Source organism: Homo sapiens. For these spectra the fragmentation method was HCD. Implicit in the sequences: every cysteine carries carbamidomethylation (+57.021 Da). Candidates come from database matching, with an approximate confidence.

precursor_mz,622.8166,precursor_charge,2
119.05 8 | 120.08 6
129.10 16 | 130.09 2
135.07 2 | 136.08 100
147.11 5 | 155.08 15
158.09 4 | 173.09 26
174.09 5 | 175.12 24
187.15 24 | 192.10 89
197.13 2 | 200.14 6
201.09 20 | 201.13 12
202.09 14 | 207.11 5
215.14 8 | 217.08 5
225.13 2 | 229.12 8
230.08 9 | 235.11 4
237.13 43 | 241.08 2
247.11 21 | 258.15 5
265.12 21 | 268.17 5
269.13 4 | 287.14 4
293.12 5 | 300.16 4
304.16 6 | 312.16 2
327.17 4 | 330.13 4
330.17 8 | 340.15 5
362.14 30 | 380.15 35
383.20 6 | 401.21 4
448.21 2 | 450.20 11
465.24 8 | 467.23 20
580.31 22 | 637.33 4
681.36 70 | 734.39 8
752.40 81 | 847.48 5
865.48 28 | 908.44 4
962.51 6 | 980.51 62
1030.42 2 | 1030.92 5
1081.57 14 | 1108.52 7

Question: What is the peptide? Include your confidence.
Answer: YTDLATIYER (99%)

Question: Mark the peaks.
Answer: 136.08 = imm(Y) | 155.08 = internal AT-18 | 158.09 = y1-17 | 173.09 = internal AT | 175.12 = y1 | 187.15 = internal TI-28 | 197.13 = internal TI-18 | 201.13 = internal DL-28 | 215.14 = internal TI | 217.08 = internal TD | 229.12 = internal DL | 237.13 = a2 | 247.11 = b2-18 | 265.12 = b2 | 287.14 = y2-17 | 293.12 = internal YE | 300.16 = internal DLA | 304.16 = y2 | 312.16 = internal TDL-18 | 330.17 = internal TDL | 362.14 = b3-18 | 380.15 = b3 | 401.21 = internal TDLA | 450.20 = y3-17 | 467.23 = y3 | 580.31 = y4 | 681.36 = y5 | 734.39 = y6-18 | 752.40 = y6 | 847.48 = y7-18 | 865.48 = y7 | 962.51 = y8-18 | 980.51 = y8 | 1081.57 = y9

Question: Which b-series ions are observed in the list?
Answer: b2 and b3.